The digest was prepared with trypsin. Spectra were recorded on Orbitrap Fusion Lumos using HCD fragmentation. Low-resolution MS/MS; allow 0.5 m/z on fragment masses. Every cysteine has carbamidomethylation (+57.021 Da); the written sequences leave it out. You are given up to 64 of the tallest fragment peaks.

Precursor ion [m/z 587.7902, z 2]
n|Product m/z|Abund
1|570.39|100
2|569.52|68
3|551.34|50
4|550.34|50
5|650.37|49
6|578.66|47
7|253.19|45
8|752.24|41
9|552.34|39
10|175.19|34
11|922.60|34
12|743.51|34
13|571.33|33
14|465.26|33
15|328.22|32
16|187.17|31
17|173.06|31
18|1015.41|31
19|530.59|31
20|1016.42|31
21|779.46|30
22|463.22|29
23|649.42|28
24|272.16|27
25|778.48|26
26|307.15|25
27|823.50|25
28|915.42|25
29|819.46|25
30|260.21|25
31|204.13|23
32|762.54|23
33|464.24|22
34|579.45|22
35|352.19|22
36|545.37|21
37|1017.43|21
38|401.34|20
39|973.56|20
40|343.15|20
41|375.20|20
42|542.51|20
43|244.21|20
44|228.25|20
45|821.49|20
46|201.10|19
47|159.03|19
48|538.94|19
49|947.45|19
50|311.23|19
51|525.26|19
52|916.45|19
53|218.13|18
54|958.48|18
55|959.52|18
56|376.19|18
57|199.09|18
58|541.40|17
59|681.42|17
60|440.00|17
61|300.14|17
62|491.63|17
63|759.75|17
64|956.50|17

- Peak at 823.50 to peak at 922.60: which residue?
  The separation is 99.10, consistent with valine (V) at residue mass 99.07.

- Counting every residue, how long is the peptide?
  10 residues long.

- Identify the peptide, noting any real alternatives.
  DHVEAEAYIK
Probability: 99%
Alternatives: none close

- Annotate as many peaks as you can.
  - 578.66: prec-H2O++
- 253.19: b2
- 752.24: b7
- 922.60: y8
- 530.59: y9++
- 463.22: b4-H2O
- 823.50: y7
- 915.42: b8
- 260.21: y2
- 352.19: b3
- 916.45: b8 isotope
- 681.42: b6